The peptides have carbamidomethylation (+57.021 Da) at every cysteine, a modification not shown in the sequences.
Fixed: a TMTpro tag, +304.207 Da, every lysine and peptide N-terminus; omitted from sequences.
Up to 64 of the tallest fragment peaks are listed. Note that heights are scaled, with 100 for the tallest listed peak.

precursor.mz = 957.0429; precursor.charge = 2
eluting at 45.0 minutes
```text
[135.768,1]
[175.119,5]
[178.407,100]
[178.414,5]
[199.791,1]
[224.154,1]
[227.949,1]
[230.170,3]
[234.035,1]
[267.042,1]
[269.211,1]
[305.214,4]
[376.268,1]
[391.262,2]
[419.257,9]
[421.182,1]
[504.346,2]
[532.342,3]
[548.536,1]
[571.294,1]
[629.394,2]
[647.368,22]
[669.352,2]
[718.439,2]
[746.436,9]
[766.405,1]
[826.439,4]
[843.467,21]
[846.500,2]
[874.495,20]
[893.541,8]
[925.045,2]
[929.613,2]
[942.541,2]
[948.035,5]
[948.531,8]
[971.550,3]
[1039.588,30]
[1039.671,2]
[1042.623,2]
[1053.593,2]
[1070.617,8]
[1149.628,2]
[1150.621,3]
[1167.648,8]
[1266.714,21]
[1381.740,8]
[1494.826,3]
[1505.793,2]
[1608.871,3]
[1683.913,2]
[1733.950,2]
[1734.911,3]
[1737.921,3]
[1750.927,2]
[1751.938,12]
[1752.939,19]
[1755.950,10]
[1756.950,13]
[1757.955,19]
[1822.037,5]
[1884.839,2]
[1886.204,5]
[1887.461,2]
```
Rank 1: NLDVQPVPGSGSALVR - high
PTMs: only the fixed ones
Formula: C77[13C]7H142N22[15N]2O26
Monoisotopic mass: 1912.0703 Da
Bonds covered: 8 of 15
Species: Homo sapiens
Observed mass: 1912.071 Da
Order not shown by the fragments: P8-V15
Marked peaks:
* 1039.588 = y11
* 647.368 = b3
* 1266.714 = y13
* 843.467 = y9
* 874.495 = b5
* 419.257 = b1
* 746.436 = b4
* 1070.617 = b7
* 948.531 = p-NH3++
* 1381.740 = y14
* 175.119 = y1
* 948.035 = p-H2O++
* 305.214 = whole tag
* 826.439 = y9-NH3
* 1494.826 = y15
* 532.342 = b2
* 971.550 = b6
* 846.500 = a5
* 504.346 = a2
* 942.541 = y10
* 1042.623 = a7
* 391.262 = a1
* 1149.628 = y12-H2O
* 718.439 = a4
* 1053.593 = b7-NH3

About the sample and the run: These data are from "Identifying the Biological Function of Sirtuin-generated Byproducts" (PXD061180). Sample: Homo sapiens. Sample conditions: strain: HCT116; material: cell lysate; extract: soluble fraction after 48-58 °C heat gradient; multiplexed treatments: water control, O-acetyl-ADP-ribose, ADP-ribose, nicotinamide, NAD, AMP (1 mM each). The protein sample was treated with trypsin for digestion. Fragment spectra were generated by HCD and measured on Orbitrap Fusion Lumos.